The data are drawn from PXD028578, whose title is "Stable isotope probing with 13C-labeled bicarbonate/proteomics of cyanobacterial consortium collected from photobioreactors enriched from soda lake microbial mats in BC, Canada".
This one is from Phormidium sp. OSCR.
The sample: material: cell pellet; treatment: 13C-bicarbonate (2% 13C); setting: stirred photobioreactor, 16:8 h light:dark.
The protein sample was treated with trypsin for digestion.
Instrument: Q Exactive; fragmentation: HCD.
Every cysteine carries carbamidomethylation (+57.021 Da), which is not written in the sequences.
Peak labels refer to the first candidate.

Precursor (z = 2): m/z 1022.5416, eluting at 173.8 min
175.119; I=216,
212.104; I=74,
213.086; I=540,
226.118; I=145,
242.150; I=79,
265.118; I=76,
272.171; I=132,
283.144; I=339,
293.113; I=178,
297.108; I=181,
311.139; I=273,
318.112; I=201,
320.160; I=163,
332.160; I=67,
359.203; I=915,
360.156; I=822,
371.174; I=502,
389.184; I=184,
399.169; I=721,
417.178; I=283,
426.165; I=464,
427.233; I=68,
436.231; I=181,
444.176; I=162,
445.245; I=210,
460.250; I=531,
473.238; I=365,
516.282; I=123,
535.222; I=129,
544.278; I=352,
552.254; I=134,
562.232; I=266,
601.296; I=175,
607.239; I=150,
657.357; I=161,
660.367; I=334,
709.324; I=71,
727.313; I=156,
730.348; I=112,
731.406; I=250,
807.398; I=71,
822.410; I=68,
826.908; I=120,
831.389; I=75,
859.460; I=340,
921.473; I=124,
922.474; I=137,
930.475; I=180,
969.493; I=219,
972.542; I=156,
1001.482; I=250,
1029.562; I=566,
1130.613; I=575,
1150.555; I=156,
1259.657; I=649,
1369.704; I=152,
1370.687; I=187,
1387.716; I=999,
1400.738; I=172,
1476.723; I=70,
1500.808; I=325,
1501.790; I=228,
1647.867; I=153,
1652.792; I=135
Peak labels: none made
Sequence: none found
Precursor neutral mass: 2043.069 Da